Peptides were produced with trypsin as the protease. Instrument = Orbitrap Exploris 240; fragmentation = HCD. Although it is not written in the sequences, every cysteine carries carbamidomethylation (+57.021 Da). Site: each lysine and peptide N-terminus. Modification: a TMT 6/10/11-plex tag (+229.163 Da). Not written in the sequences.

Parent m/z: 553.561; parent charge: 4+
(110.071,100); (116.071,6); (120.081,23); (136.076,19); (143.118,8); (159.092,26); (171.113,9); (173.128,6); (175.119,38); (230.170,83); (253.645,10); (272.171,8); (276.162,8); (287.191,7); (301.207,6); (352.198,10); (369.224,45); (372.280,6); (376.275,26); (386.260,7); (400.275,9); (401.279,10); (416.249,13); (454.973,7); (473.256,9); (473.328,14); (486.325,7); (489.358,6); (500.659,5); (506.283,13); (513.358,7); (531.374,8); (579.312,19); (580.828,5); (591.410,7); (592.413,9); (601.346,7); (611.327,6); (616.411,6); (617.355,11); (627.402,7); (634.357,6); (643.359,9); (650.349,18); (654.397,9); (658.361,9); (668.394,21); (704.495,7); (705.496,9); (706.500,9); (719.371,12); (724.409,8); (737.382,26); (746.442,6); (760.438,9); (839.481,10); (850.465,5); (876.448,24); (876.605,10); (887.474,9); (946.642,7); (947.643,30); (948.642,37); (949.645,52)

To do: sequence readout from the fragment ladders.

The precursor appears at m/z 553.561 with charge 4+; its neutral mass is 2210.215 Da.

y ions in order from the C-terminus, measured from water plus a proton (19.018):
y1 175.119: +156.101 = R
y2 272.171: +97.052 = P
y3 369.224: +97.053 = P
y4 506.283: +137.059 = H
y(n) 876.448: +370.165 = an open gap
MH+ minus the last y ion: 1334.77 = an open gap

b series, read from the N-terminus, beginning at a proton (1.007):
b1 416.249: +415.242 = W with the terminal +229.16
b2 579.312: +163.063 = Y
b3 650.349: +71.037 = A
b4 737.382: +87.033 = S
b5 850.465: +113.083 = L/I

Joining the ladders at b 850.465 and y 876.448: 485.32 = possibly K(+229.16) + Q (order not shown)

From these steps alone: WYASL<gap 485.32><gap 370.165>HPPR. Any L could be I.

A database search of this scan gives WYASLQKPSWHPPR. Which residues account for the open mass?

485.32 = QK(tmt) (calculated 485.316)
370.165 = PSW (calculated 370.164)
The peptide's calculated mass is 2210.215 Da.

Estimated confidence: 99%
Assigned peaks:
- 110.071: Imm-H
- 136.076: Imm-Y
- 159.092: Imm-W
- 175.119: y1
- 230.170: tag ion
- 253.645: y4 2+
- 272.171: y2
- 352.198: y3-NH3
- 369.224: y3
- 416.249: b1
- 486.325: int(QK)
- 506.283: y4
- 579.312: b2
- 617.355: y8 2+
- 650.349: b3
- 668.394: b7 2+
- 719.371: b4-H2O
- 737.382: b4
- 760.438: b9 2+
- 850.465: b5
- 876.448: y7